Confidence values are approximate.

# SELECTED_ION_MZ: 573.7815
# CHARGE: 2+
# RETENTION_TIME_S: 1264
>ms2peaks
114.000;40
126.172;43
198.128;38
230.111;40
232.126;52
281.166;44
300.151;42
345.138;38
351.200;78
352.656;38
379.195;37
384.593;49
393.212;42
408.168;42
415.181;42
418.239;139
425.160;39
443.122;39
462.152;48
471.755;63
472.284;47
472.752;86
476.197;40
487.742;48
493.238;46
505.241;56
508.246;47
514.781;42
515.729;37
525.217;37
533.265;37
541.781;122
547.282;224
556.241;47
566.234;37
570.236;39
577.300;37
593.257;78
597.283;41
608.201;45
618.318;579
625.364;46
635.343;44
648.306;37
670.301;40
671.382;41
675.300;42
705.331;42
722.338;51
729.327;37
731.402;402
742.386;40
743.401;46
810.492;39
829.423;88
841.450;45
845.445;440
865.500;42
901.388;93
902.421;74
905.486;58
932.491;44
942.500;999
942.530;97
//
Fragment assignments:
345.14: AESG internal
418.24: y4
471.76: y9^2
541.78: precursor-CH4SO^2
547.28: y5
618.32: y6
729.33: b7
731.40: y7
845.45: y8
942.50: y9
ID: GM(ox)PNLAESGVR, almost certain
Mods: oxidation on M2; Theoretical neutral mass: 1145.5499 Da; Explained intensity: 54%; Bonds covered: 6 of 10; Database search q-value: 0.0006; Measured neutral mass: 1145.548 Da; Residues whose order the peaks leave open: G1-M2, S8-R11

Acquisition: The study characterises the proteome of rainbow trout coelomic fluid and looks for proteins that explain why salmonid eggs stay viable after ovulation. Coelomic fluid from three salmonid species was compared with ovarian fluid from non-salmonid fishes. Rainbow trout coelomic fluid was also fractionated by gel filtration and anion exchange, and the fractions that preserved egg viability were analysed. Digested with trypsin. Tandem mass spectra were obtained on timsTOF Pro.